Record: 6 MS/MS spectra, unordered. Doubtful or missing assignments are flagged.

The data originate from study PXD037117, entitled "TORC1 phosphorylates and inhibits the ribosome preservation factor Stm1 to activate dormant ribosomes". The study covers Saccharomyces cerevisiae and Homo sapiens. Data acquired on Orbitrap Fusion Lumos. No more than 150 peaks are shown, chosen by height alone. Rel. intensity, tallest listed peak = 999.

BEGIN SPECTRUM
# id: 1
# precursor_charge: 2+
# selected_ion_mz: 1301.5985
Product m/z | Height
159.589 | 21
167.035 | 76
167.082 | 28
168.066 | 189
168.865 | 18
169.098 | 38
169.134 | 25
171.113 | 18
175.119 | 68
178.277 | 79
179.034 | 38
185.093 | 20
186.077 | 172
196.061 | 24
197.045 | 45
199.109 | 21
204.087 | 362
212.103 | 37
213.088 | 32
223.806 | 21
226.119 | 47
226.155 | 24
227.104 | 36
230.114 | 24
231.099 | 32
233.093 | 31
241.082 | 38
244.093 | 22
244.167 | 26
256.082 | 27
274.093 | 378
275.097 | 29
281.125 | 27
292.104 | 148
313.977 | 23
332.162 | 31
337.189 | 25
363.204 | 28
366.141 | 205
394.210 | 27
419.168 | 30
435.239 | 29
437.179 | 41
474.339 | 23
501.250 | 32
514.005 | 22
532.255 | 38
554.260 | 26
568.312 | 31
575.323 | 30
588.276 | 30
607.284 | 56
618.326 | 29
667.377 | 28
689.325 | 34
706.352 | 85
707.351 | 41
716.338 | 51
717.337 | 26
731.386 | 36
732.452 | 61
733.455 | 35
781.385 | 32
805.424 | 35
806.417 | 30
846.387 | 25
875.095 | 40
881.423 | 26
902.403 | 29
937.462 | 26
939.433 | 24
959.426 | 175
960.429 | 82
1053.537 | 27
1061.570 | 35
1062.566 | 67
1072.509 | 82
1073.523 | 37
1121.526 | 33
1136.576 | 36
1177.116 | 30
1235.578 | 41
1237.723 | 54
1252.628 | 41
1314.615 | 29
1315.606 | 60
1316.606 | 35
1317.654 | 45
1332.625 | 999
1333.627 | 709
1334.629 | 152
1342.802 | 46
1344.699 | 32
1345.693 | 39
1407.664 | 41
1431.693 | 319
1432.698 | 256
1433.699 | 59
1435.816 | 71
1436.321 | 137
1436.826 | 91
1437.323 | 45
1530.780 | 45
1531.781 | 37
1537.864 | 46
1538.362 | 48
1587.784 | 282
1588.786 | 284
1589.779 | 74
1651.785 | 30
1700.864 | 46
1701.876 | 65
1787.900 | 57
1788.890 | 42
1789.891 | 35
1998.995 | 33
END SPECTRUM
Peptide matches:
  YSVSS[Phospho]PNSLGVVPYLGGEQSYYR (prob. 50%)
  YSVS[Phospho]SPNSLGVVPYLGGEQSYYR (prob. 25%)
  YS[Phospho]VSSPNSLGVVPYLGGEQSYYR (prob. 20%)
The peaks do not settle the modification site.
Annotation (best match):
  1332.625 y11
  1333.627 y11 M+1
  1431.693 y12
  1588.786 y14 M+1
  1587.784 y14
  1432.698 y12 M+1
  959.426 y8
  1334.629 y11 M+2
  960.429 y8 M+1
  1072.509 y9
  1589.779 y14 M+2
  175.119 y1
  1701.876 y15 M+1
  1315.606 y11-NH3
  1433.699 y12 M+2
  1787.900 y16
  716.338 y5
  1700.864 y15
  1788.890 y16 M+1
  1235.578 y10
  1073.523 y9 M+1
  1316.606 y11-NH3 M+1
  1789.891 y16 M+2
  1998.995 y18
  501.250 y3
  332.162 b3-H2O
  233.093 b2-H2O
  568.312 int. PNSLGV
  588.276 y4
  1314.615 y11-H2O
  902.403 y7
  717.337 y5 M+1
  244.093 int. GGE

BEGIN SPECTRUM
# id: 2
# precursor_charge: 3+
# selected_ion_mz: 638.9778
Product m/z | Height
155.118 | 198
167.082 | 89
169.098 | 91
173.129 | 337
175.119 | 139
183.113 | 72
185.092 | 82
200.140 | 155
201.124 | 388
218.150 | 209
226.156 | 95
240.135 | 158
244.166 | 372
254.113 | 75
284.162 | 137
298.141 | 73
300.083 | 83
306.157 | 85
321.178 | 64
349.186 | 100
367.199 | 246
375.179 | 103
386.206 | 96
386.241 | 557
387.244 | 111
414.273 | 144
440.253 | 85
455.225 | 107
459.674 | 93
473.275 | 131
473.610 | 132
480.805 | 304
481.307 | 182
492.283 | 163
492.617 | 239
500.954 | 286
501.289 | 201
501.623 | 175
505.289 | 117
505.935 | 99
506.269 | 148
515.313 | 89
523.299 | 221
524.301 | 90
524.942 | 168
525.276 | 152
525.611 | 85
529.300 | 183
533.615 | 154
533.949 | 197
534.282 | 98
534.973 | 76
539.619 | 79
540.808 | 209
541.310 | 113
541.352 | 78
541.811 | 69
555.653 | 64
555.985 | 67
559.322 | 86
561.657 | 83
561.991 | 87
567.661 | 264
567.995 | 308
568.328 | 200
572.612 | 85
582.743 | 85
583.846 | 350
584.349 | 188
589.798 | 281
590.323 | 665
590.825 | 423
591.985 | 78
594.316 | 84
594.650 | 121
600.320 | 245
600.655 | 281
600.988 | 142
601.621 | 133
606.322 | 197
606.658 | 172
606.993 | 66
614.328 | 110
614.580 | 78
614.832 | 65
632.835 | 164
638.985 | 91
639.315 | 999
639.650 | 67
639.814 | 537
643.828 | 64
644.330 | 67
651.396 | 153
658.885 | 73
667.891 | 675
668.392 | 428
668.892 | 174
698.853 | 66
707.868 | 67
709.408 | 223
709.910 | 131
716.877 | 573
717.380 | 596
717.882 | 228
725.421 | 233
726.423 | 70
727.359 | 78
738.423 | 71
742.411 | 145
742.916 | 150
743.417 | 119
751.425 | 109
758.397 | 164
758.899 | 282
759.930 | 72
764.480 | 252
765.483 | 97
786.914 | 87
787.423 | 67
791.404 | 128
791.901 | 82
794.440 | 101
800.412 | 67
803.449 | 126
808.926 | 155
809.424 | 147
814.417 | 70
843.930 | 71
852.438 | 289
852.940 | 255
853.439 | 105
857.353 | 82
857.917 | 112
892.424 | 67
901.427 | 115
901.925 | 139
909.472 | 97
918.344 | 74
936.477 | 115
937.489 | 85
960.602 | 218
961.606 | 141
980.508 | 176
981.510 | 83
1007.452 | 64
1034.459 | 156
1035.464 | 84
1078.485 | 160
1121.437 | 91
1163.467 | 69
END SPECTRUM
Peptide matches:
  LSTT[Phospho]PAHS[Phospho]PVLKHPAAK (prob. 95%)
Modifications: phosphorylation on T4 and phosphorylation on S8
Annotation:
  667.891 y13-H3PO4++
  717.380 y13++ M+1
  716.877 y13++
  386.241 y4
  668.392 y13-H3PO4++ M+1
  201.124 b2
  583.846 y11-H3PO4++
  173.129 a2
  480.805 y9++
  852.438 y16-H3PO4++
  758.899 y14-H3PO4++ M+1
  852.940 y16-H3PO4++ M+1
  764.480 y7
  717.882 y13++ M+2
  523.299 y5
  960.602 y9
  218.150 y2
  606.322 p-H3PO4+++
  584.349 y11-H3PO4++ M+1
  481.307 y9++ M+1
  668.892 y13-H3PO4++ M+2
  606.658 p-H3PO4+++ M+1
  632.835 y11++
  758.397 y14-H3PO4++
  240.135 int. PAA
  200.140 y2-H2O
  808.926 y15-H3PO4++
  651.396 y6
  506.269 y5-NH3
  809.424 y15-H3PO4++ M+1
  961.606 y9 M+1
  901.925 y16++ M+1
  284.162 b3-H2O
  901.427 y16++
  857.917 y15++
  387.244 y4 M+1
  853.439 y16-H3PO4++ M+2
  765.483 y7 M+1
  638.985 p+++
  524.301 y5 M+1
  515.313 y10-H3PO4++
  306.157 int. PAH
  857.353 b8-H3PO4
  183.113 b2-H2O
  892.424 y16-H2O++
  800.412 b15-H3PO4++
  707.868 y13-H2O++
  606.993 p-H3PO4+++ M+2

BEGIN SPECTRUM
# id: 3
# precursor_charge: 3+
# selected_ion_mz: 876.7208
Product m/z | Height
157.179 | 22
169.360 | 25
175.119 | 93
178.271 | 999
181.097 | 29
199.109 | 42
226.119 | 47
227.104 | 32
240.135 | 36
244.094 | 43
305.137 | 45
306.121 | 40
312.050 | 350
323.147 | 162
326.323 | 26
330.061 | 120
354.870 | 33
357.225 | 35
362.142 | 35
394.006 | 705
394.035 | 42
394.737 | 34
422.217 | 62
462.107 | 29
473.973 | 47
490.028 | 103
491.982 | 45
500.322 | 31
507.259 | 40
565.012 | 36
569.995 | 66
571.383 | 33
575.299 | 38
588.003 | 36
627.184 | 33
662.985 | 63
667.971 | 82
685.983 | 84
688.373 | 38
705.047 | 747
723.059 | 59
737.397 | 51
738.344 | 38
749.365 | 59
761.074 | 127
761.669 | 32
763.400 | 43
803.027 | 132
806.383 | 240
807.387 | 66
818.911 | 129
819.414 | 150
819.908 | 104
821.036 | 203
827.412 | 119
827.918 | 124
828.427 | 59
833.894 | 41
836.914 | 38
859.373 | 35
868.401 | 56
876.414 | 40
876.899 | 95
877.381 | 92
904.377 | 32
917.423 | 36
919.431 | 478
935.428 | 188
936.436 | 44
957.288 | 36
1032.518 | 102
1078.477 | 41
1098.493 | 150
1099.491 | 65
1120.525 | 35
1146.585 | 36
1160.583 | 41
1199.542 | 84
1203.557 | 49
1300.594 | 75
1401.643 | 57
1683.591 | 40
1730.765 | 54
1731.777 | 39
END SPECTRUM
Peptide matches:
  ANHVSYKPTMTTTYEGSSMS[Phospho]LSR (prob. 35%)
  ANHVSYKPTMTTTYEGSSMSLS[Phospho]R (prob. 35%)
  ANHVSYKPTMTTTYEGSS[Phospho]MSLSR (prob. 15%)
  ANHVSYKPTMTTTYEGS[Phospho]SMSLSR (prob. 10%)
The peaks do not settle the modification site.
Annotation (best match):
  806.383 y8-H3PO4
  935.428 y9-H3PO4
  323.147 b3
  1098.493 y10-H3PO4
  175.119 y1
  1199.542 y11-H3PO4
  1300.594 y12-H3PO4
  807.387 y8-H3PO4 M+1
  1099.491 y10-H3PO4 M+1
  422.217 b4
  749.365 y7-H3PO4
  1401.643 y13-H3PO4
  1730.765 y16-H3PO4
  305.137 b3-H2O
  936.436 y9-H3PO4 M+1
  1078.477 b20-H3PO4++
  306.121 b3-NH3
  1731.777 y16-H3PO4 M+1
  575.299 y5-H3PO4
  357.225 y3-H2O
  904.377 y8

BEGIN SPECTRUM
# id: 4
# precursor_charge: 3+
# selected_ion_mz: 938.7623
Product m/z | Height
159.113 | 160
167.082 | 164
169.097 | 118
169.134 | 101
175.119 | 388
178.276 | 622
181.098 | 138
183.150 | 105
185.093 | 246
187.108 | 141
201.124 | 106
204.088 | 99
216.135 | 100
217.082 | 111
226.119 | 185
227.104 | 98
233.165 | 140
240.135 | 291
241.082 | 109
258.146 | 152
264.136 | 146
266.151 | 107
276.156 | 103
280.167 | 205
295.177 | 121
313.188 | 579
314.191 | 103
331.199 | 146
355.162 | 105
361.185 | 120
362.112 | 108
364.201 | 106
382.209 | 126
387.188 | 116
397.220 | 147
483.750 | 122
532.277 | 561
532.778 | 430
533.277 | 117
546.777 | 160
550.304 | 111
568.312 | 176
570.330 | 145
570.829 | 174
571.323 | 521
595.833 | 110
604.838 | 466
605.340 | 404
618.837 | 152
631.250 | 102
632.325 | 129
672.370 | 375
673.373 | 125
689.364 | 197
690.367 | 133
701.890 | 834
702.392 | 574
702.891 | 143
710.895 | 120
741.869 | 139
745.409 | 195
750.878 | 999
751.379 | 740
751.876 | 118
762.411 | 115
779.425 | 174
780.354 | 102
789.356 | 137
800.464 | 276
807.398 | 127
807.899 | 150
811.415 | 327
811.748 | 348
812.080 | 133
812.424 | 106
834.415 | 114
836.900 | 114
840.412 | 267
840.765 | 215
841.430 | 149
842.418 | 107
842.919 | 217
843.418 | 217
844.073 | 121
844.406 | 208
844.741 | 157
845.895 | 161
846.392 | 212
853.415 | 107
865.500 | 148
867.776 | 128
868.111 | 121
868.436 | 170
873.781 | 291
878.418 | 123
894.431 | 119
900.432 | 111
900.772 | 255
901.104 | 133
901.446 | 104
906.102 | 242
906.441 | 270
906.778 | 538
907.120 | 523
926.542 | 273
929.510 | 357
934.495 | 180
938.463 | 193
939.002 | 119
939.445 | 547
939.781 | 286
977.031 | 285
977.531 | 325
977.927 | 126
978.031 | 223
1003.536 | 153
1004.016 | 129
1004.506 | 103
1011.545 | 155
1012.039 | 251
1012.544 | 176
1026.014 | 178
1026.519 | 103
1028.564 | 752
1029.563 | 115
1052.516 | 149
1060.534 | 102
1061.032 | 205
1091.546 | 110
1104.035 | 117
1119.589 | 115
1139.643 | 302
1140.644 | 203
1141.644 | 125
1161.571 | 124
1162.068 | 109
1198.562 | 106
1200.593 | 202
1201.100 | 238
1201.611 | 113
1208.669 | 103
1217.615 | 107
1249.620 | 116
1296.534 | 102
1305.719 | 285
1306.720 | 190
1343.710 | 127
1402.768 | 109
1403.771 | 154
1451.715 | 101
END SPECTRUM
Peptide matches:
  VSPSKS[Phospho]PSLS[Phospho]PSPPS[Phospho]PLEKTPLGER (prob. 70%)
  VSPS[Phospho]KSPSLS[Phospho]PSPPS[Phospho]PLEKTPLGER (prob. 10%)
  VS[Phospho]PSKSPSLS[Phospho]PSPPS[Phospho]PLEKTPLGER (prob. 5%)
  VSPSKS[Phospho]PS[Phospho]LSPSPPS[Phospho]PLEKTPLGER (prob. 5%)
The peaks do not settle the modification site.
Annotation (best match):
  750.878 y13++
  701.890 y13-H3PO4++
  751.379 y13++ M+1
  313.188 int. PSK
  702.392 y13-H3PO4++ M+1
  906.778 p-H3PO4+++ M+2
  907.120 p-H3PO4+++ M+3
  571.323 y5
  604.838 y11-H3PO4++
  605.340 y11-H3PO4++ M+1
  175.119 y1
  672.370 y6
  929.510 y8
  1139.643 y10
  1305.719 y12-H3PO4
  800.464 y7
  906.441 p-H3PO4+++ M+1
  906.102 p-H3PO4+++
  842.919 y15++
  843.418 y15++ M+1
  1140.644 y10 M+1
  745.409 y14-H3PO4++
  1306.720 y12-H3PO4 M+1
  1026.014 y19-H3PO4++
  568.312 b6-H3PO4
  570.829 y10++ M+1
  159.113 a2
  1403.771 y13-H3PO4 M+1
  570.330 y10++
  702.891 y13-H3PO4++ M+2
  187.108 b2
  741.869 y13-H2O++
  181.098 y3++
  1141.644 y10 M+2
  673.373 y6 M+1
  295.177 int. PSK-H2O
  361.185 y3
  169.097 b2-H2O
  751.876 y13++ M+2
  834.415 y15-NH3++
  1402.768 y13-H3PO4
  362.112 int. PPS[Phospho]
  266.151 b3-H2O
  1026.519 y19-H3PO4++ M+1
  1208.669 y11-H3PO4
  314.191 int. PSK M+1
  1296.534 b12-H2O

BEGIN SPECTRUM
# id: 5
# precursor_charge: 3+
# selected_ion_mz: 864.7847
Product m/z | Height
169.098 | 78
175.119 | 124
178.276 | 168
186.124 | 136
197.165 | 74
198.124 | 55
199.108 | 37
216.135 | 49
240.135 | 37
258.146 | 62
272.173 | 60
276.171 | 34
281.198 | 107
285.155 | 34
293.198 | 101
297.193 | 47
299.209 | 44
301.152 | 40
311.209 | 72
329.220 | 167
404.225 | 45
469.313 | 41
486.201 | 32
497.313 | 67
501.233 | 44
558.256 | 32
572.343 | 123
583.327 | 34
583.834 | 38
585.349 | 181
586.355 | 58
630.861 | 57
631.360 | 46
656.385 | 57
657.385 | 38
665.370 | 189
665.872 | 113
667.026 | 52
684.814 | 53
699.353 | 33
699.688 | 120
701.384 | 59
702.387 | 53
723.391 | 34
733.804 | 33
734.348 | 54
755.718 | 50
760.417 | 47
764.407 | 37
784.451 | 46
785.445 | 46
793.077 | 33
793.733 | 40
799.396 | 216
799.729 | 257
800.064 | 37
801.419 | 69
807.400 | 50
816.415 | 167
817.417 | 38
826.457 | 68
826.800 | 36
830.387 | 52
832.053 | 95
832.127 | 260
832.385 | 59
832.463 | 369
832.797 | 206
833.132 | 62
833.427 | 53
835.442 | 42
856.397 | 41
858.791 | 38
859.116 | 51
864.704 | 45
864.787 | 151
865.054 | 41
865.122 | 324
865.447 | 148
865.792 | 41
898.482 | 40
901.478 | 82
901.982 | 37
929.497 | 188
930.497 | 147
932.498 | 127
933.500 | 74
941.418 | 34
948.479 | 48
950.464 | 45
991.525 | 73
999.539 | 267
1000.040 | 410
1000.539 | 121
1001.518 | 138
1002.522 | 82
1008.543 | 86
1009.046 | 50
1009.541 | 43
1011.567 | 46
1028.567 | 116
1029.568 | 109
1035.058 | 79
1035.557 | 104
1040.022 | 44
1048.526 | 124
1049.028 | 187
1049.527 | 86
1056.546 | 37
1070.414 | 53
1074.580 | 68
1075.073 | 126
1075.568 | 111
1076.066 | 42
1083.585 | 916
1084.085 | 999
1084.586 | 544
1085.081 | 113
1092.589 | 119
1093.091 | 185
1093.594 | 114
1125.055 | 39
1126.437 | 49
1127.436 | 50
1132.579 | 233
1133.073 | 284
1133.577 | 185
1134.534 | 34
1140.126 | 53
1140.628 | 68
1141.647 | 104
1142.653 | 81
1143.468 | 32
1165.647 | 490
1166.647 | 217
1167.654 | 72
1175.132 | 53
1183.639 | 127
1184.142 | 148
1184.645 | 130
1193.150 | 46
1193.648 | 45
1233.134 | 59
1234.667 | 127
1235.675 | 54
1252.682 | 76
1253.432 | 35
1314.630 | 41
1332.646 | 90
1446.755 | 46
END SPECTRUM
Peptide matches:
  KSLPAPVAQRPDS[Phospho]PGGGLQAPGQKR (prob. 99%)
Modifications: phosphorylation on S13
Annotation:
  1084.085 y22-H3PO4++ M+1
  1083.585 y22-H3PO4++
  1084.586 y22-H3PO4++ M+2
  1165.647 y12
  1000.040 y20-H3PO4++ M+1
  832.463 p-H3PO4+++ M+1
  865.122 p+++ M+1
  1133.073 y22++ M+1
  999.539 y20-H3PO4++
  832.127 p-H3PO4+++
  1132.579 y22++
  1166.647 y12 M+1
  832.797 p-H3PO4+++ M+2
  665.370 b13-H3PO4++
  1049.028 y20++ M+1
  1133.577 y22++ M+2
  585.349 y5
  329.220 b3
  864.787 p+++
  1184.142 y24-H3PO4++ M+1
  865.447 p+++ M+2
  1184.645 y24-H3PO4++ M+2
  1234.667 y13-H3PO4
  1183.639 y24-H3PO4++
  175.119 y1
  1048.526 y20++
  1000.539 y20-H3PO4++ M+2
  1085.081 y22-H3PO4++ M+3
  665.872 b13-H3PO4++ M+1
  1035.557 y21-H3PO4++ M+1
  1332.646 y13
  1049.527 y20++ M+2
  901.478 y18-H3PO4++
  1035.058 y21-H3PO4++
  169.098 int. PA
  311.209 b3-H2O
  1167.654 y12 M+2
  1140.628 y23-H3PO4++ M+1
  497.313 b5
  833.132 p-H3PO4+++ M+3
  586.355 y5 M+1
  630.861 b12++
  656.385 y6
  198.124 b2-H2O
  1235.675 y13-H3PO4 M+1
  1140.126 y23-H3PO4++
  859.116 p-H2O+++ M+1
  216.135 b2
  785.445 y7 M+1
  1446.755 y15-H3PO4
  784.451 y7
  1011.567 y10
  631.360 b12++ M+1
  950.464 y18++
  1040.022 y20-NH3++
  469.313 a5
  1314.630 y13-H2O
  865.792 p+++ M+3
  657.385 y6 M+1
  858.791 p-H2O+++
  583.834 y12++ M+1
  199.108 b2-NH3
  901.982 y18-H3PO4++ M+1
  285.155 int. GGGL
  583.327 y12++
  793.077 y23+++

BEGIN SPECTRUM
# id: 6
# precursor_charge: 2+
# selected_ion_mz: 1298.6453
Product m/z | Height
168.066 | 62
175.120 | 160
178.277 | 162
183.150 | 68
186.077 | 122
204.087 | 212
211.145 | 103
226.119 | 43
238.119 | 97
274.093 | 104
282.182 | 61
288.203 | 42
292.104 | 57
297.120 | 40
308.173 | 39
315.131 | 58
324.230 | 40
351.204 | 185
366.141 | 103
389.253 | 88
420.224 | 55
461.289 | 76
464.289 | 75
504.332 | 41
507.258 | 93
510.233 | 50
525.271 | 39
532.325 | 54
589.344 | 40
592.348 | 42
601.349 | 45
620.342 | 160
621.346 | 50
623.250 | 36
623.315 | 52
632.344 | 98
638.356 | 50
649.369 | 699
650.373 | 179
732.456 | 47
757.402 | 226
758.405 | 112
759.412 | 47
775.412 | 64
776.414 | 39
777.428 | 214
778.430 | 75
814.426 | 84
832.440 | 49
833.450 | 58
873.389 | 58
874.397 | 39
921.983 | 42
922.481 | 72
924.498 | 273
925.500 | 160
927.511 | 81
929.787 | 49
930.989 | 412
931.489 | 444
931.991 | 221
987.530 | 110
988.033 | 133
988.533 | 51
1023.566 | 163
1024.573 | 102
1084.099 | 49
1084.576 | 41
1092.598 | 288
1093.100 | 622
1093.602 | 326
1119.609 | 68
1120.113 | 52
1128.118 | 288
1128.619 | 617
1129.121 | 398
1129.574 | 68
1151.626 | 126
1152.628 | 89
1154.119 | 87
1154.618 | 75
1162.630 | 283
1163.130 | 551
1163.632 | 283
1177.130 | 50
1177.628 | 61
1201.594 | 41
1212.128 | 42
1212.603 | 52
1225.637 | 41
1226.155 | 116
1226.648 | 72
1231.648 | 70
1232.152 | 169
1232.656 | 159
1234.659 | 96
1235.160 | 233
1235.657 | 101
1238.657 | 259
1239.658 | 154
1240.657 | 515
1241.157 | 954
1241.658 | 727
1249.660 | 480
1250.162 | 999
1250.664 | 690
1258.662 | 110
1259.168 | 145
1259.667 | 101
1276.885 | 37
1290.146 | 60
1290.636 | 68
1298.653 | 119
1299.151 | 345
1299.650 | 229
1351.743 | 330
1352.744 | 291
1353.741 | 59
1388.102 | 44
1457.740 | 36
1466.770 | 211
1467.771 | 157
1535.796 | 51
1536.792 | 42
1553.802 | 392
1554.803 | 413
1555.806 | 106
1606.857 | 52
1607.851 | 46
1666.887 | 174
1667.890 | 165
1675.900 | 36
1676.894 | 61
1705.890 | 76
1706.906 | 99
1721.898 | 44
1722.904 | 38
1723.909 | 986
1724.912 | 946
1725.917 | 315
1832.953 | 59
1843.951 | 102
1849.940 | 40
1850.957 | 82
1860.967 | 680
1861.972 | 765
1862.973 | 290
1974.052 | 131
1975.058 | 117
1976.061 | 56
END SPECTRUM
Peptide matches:
  S[Phospho]SSAPLIHGLSDLSQVFQPYTLR (prob. 50%)
  SSS[Phospho]APLIHGLSDLSQVFQPYTLR (prob. 45%)
  SS[Phospho]SAPLIHGLSDLSQVFQPYTLR (prob. 5%)
The peaks do not settle the modification site.
Annotation (best match):
  1250.162 p-H3PO4++ M+1
  1723.909 y15
  1724.912 y15 M+1
  1861.972 y16 M+1
  649.369 y5
  1250.664 p-H3PO4++ M+2
  1860.967 y16
  1093.100 y19++ M+1
  1128.619 y20++ M+1
  1163.130 y21-NH3++
  1249.660 p-H3PO4++
  931.489 y16++ M+1
  1554.803 y13 M+1
  930.989 y16++
  1129.121 y20++ M+2
  1553.802 y13
  1299.151 p++ M+1
  1351.743 y11
  1093.602 y19++ M+2
  1725.917 y15 M+2
  1352.744 y11 M+1
  1862.973 y16 M+2
  1128.118 y20++
  1092.598 y19++
  1163.632 y21-NH3++ M+1
  924.498 y7
  1238.657 y10
  1299.650 p++ M+2
  931.991 y16++ M+2
  777.428 y6
  1466.770 y12
  650.373 y5 M+1
  1666.887 y14
  1667.890 y14 M+1
  1023.566 y8
  175.120 y1
  925.500 y7 M+1
  1467.771 y12 M+1
  1239.658 y10 M+1
  988.033 y17++ M+1
  1974.052 y17
  1151.626 y9
  1298.653 p++
  1975.058 y17 M+1
  987.530 y17++
  1555.806 y13 M+2
  211.145 int. PL
  1024.573 y8 M+1
  1843.951 y16-NH3
  1706.906 y15-H2O M+1
  632.344 y5-NH3
  1152.628 y9 M+1
  389.253 y3
  1850.957 b18-H3PO4 M+1
  1705.890 y15-H2O
  461.289 int. PLIH
  778.430 y6 M+1
  922.481 y16-NH3++
  183.150 int. PL-CO
  1119.609 y20-NH3++
  1290.636 p-NH3++ M+1
  775.412 b8-H3PO4
  282.182 int. APL
  1290.146 p-NH3++
  1353.741 y11 M+2
  315.131 b4-H3PO4
  873.389 b8
  1976.061 y17 M+2
  1120.113 y20-NH3++ M+1
  988.533 y17++ M+2
  1535.796 y13-H2O
  638.356 b7-H3PO4
  832.440 b9-H3PO4
  1721.898 b17-H3PO4
  226.119 int. QP
  288.203 y2
  1536.792 y13-H2O M+1
  921.983 y16-H2O++
  1849.940 b18-H3PO4
  324.230 int. PLI
  874.397 b8 M+1
  525.271 b6-H3PO4
  308.173 int. IHG
  776.414 b8-H3PO4 M+1
  1722.904 b17-H3PO4 M+1
  623.250 b6